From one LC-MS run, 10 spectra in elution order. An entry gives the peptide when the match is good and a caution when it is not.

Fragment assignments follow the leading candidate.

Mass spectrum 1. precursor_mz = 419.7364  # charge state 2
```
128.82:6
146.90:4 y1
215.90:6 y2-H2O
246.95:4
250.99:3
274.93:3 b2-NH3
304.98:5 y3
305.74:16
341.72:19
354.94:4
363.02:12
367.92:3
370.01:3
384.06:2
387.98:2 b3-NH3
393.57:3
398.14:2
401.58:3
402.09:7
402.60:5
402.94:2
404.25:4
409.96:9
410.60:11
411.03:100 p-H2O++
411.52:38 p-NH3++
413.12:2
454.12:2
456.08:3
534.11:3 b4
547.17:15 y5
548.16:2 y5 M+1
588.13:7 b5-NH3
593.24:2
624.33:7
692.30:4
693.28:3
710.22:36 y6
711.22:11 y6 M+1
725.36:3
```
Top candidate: KYLEASK [tentative, 50%]

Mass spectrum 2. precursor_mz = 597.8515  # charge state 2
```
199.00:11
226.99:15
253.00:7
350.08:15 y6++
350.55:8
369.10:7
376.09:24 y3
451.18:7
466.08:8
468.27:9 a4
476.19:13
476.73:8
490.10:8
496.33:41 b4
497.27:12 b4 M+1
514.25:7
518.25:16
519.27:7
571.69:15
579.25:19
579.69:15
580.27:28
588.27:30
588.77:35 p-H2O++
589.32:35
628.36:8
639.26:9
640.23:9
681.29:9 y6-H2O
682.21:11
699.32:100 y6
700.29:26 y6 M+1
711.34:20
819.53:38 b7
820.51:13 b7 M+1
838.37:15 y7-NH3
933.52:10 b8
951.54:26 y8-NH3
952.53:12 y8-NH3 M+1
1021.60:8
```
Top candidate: IIIRPPENSR [leaning, 65%]

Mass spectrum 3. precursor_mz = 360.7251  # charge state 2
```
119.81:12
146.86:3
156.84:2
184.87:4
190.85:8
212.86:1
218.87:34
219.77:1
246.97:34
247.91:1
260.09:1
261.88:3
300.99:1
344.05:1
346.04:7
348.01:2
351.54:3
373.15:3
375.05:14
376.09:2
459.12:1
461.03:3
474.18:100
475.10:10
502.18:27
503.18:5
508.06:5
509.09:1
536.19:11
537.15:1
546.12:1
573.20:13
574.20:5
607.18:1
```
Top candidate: no peptide assigned

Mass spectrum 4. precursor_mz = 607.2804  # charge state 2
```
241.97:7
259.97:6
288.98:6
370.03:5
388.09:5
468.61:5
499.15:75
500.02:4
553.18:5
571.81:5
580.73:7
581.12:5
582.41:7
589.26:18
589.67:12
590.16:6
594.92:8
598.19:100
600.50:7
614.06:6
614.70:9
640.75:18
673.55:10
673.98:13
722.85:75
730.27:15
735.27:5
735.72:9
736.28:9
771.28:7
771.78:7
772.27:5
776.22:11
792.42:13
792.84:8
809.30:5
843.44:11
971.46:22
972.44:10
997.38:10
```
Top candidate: no confident match

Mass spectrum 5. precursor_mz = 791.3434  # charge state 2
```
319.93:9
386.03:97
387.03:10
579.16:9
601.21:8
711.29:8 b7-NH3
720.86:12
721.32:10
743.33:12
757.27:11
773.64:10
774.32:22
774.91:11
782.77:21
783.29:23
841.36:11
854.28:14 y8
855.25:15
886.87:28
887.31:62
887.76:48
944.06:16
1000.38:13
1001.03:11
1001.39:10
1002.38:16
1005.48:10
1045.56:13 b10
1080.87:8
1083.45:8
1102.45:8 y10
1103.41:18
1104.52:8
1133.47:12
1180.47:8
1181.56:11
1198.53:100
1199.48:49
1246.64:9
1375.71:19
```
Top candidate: SGTYATFSDDSFAGR [leaning, 80%]

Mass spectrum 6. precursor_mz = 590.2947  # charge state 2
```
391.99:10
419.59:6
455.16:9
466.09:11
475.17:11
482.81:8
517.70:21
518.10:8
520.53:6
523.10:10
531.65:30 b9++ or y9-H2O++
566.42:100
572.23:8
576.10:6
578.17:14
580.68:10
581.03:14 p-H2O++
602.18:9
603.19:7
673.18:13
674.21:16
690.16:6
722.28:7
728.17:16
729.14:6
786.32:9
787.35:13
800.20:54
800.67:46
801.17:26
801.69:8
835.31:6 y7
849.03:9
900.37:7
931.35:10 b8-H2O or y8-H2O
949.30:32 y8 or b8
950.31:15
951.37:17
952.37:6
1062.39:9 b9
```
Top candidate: VMNADRFDLV [doubtful, 15%]; VMNADRFDIV [doubtful, 15%]

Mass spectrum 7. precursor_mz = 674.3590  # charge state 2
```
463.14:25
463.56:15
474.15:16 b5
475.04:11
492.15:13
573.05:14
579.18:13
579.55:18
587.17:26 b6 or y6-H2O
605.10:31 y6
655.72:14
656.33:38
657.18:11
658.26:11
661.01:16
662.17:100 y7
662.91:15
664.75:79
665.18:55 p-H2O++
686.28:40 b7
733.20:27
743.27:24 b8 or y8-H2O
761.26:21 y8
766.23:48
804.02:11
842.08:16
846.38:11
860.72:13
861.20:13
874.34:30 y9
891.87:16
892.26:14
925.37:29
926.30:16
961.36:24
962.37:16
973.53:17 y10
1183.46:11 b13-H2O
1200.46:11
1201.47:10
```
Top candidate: GGFLVLVGPSGC[+57.0215]GK [fairly confident, 85%]
Mods: carbamidomethylation on C12 | Theoretical neutral mass: 1346.7017 Da | Intensity explained: 39% | Backbone bonds with an ion: 5 of 13

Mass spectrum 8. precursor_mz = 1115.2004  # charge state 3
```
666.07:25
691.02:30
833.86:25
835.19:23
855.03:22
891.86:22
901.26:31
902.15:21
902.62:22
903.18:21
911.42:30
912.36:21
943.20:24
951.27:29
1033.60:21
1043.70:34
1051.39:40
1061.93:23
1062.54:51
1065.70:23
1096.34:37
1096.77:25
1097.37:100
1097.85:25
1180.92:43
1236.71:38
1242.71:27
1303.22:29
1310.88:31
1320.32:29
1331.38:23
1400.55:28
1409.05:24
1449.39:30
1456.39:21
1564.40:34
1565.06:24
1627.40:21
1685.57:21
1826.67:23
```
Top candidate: none found

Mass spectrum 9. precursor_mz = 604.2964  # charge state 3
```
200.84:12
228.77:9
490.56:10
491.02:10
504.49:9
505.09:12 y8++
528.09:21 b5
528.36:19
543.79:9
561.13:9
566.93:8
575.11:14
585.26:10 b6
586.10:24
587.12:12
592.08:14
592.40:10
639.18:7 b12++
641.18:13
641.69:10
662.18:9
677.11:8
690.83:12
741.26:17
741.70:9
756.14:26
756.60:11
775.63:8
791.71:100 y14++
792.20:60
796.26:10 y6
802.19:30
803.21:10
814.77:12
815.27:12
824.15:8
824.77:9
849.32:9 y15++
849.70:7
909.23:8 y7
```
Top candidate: LDLADGMSVLVYPM[+15.9949]DR [doubtful, 20%]; DIAMVFQDYALYPHK [doubtful, 20%]

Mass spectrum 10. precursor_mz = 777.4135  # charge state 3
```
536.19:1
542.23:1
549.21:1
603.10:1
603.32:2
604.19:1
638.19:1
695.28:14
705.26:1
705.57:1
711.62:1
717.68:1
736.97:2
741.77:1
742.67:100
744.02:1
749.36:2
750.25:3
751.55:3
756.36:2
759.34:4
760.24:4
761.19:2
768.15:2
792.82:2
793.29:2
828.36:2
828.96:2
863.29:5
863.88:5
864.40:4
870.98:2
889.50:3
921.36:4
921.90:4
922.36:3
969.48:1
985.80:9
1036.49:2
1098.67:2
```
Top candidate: none found

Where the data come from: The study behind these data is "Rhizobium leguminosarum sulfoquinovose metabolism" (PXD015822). Source organism: Rhizobium cf. leguminosarum. The study examines how Rhizobium leguminosarum metabolises sulfoquinovose by comparing whole-cell proteomes of cultures grown with and without sulfoquinovose. Five biological replicates per growth condition were analysed by label-free quantification. Recorded for this sample: material: whole cell lysate; treatment: sulfoquinovose. Digestion: trypsin. The peptide ions were fragmented by CID; the mass spectrometer was LTQ Orbitrap Elite. The fragment scans are low resolution (about ±0.5 m/z).